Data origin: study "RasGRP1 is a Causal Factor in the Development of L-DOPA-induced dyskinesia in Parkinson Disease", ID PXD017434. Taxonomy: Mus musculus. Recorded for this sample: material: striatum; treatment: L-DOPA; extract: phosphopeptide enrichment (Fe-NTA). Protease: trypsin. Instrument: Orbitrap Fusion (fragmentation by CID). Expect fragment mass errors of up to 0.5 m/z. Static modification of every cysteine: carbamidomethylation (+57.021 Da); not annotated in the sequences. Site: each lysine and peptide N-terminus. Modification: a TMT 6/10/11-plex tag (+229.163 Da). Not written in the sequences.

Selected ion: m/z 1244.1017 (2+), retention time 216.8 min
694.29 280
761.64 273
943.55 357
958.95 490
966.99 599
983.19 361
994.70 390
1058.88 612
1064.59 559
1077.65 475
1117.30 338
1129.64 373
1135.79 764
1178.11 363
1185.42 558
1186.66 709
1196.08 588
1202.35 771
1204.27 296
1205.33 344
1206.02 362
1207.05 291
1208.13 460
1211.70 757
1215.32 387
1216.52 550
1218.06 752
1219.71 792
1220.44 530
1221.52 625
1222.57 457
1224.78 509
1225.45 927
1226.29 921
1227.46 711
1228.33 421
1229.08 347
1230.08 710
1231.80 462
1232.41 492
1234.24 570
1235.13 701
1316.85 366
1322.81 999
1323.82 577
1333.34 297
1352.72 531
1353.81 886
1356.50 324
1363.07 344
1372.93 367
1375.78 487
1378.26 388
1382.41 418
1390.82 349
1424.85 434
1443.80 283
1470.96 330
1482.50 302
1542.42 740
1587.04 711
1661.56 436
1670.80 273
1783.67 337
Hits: {"M(+15.99)AAAAAAAAALGVRLRDCCS(+79.97)R": 0.70}
Identified fragments:
- b11, 1129.64
- b12, 1186.66
- y8, 1202.35
- precursor-H2O^2, 1235.13
- y12, 1542.42